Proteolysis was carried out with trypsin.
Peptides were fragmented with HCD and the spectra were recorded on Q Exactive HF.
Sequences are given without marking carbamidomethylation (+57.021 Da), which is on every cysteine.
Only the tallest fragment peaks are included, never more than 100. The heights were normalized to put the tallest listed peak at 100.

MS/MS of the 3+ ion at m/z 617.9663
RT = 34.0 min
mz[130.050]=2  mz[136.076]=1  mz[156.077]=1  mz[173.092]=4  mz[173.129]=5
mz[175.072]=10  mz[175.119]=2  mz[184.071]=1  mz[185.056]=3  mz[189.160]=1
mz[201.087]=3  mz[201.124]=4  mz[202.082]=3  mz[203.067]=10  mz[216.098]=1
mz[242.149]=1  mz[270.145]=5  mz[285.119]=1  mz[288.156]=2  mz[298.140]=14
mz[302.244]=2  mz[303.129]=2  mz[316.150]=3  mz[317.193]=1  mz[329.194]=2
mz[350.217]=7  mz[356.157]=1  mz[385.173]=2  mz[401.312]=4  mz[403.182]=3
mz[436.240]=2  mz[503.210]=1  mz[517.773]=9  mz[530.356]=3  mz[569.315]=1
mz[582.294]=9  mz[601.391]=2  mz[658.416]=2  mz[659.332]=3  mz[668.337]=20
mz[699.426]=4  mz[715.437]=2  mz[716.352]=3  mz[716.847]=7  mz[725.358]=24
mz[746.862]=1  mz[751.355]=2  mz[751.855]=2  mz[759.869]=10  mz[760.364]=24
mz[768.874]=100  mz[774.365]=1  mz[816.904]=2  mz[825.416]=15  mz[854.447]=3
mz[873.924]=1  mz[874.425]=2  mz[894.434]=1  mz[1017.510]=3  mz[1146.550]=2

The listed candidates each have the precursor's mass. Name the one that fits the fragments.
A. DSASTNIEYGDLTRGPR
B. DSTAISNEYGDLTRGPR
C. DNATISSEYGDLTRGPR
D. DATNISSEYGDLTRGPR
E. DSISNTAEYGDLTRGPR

E
b and y ions matched: 9 for A, 9 for B, 7 for C, 7 for D and 14 for E.

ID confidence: 99%
What each peak is: y(1) at 175.119 | y(3) at 329.194 | y(6) at 699.426 | y(6)^2+ at 350.217 | y(8)^2+ at 436.240 | y(9)^2+ at 517.773 | y(10)^2+ at 582.294 | y(12)^2+ at 668.337 | y(13)^2+ at 725.358 | y(14)^2+ at 768.874 | y(15)^2+ at 825.416 | b(2) at 203.067 | b(3) at 316.150 | b(4) at 403.182 | y(5)-NH3 at 569.315 | y(8)-NH3 at 854.447 | y(9)-NH3 at 1017.510 | y(10)-NH3 at 1146.550 | y(12)-H2O^2+ at 659.332 | y(13)-H2O^2+ at 716.352 | y(13)-NH3^2+ at 716.847 | y(14)-H2O^2+ at 759.869 | y(14)-NH3^2+ at 760.364 | y(15)-NH3^2+ at 816.904 | b(2)-H2O at 185.056 | b(3)-H2O at 298.140 | b(4)-H2O at 385.173 | a(2) at 175.072 | a(3) at 288.156 | int(TA) at 173.092 | int(SI-CO) at 173.129 | int(SN-H2O) at 184.071 | int(AE) at 201.087 | int(SI) at 201.124 | int(SN) at 202.082 | int(NT) at 216.098 | int(SNT-H2O) at 285.119 | int(SNT) at 303.129 | immonium Y at 136.076